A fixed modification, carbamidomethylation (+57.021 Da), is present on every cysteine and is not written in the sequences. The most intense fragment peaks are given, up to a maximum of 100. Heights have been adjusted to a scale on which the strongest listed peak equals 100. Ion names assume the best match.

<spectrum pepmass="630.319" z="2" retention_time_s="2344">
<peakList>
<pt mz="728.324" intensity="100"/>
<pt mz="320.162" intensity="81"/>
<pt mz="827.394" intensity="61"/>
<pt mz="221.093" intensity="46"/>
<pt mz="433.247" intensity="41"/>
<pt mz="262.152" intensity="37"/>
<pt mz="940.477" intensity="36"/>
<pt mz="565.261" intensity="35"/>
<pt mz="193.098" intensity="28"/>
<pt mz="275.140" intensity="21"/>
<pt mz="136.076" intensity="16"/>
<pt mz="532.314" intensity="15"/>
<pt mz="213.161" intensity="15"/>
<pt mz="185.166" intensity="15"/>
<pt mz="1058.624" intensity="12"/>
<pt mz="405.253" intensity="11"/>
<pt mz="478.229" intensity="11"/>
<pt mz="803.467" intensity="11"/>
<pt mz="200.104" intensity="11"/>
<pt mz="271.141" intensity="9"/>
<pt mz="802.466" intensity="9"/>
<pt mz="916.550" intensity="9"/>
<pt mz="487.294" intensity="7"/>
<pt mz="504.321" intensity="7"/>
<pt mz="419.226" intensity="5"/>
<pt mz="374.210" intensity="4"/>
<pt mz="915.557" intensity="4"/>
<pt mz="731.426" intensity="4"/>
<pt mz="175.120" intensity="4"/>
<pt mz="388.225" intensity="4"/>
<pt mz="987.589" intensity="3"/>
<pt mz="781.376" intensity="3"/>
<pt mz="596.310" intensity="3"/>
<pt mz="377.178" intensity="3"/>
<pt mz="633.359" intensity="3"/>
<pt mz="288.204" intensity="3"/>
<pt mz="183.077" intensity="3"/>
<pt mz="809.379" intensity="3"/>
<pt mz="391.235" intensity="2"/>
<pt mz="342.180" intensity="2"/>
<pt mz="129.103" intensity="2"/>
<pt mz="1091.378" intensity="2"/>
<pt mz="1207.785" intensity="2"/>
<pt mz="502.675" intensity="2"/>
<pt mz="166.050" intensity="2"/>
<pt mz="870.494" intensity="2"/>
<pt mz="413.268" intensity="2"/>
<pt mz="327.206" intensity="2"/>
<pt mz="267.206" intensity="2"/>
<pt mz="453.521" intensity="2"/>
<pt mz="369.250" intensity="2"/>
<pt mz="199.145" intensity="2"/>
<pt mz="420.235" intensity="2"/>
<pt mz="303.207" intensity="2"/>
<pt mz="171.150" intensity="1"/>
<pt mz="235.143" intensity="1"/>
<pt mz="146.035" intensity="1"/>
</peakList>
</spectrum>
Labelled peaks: 175.12: y1 +R | 262.15: y2 +S | 377.18: y3 +D | 478.23: y4 +T | 565.26: y5 +S | 728.32: y6 +Y | 827.39: y7 +V | 940.48: y8 +L | 221.09: b2 +GY | 320.16: b3 +V | 433.25: b4 +L | 532.31: b5 +V | 809.38: y7-H2O | 193.10: a2 | 405.25: a4 | 504.32: a5 | 185.17: int. VL-CO | 213.16: int. VL | 136.08: Imm-Y
Candidates:
1. GYVLVYSTDSR	99%
PTMs: none | Elemental formula: C56H86N14O19 | Intensity explained: 78% | Protein: NF-kappa-B inhibitor-interacting Ras-like protein 2 (NKIRAS2, Q9NYR9) | Location: 81-91

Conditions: The sample was obtained from Homo sapiens. Dissociation method: HCD.